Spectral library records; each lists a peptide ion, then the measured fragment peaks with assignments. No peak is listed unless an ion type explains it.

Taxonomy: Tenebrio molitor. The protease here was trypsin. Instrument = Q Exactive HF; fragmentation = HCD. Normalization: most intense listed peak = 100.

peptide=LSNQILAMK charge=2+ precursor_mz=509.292
129.102 100 y1-H2O
130.086 38 y1-NH3
147.113 71 y1
173.129 93 a2
183.113 12 b2-H2O
201.124 43 b2
278.152 11 y2
349.191 23 y3
443.224 13 b4
462.275 28 y4
575.366 14 y5
703.414 10 y6
817.458 27 y7
904.494 34 y8
P(correct): 99%

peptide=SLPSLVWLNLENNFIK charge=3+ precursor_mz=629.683
120.081 18 imm F
129.102 7 y1-H2O
130.086 11 y1-NH3
147.113 14 y1
159.091 46 imm W
167.081 10 int(PS-H2O)
173.128 90 a2
183.112 8 b2-H2O
185.092 12 int(PS)
200.139 8 int(LN-CO)
201.123 100 b2
228.133 9 int(LN)
260.195 7 y2
280.165 19 b3-H2O
298.175 27 b3
376.158 6 int(NNF)
397.245 21 int(PSLV)
583.326 14 int(PSLVW)
635.349 21 y5
696.405 7 int(PSLVWL)
764.393 22 y6
877.472 16 y7
974.488 8 y8-NH3
991.519 18 y8
1104.598 10 y9
1290.680 10 y10
P(correct): 99%

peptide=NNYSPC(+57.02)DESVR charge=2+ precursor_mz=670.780
136.076 25 imm Y
175.119 28 y1
201.097 7 a2
212.066 24 b2-NH3
229.093 60 b2
361.217 7 y3
375.129 16 b3-NH3
392.156 27 b3
431.690 20 y7^2
462.160 6 b4-NH3
490.262 18 y4
605.293 8 y5
765.317 9 y6
862.368 100 y7
949.405 68 y8
1112.465 31 y9
P(correct): 99%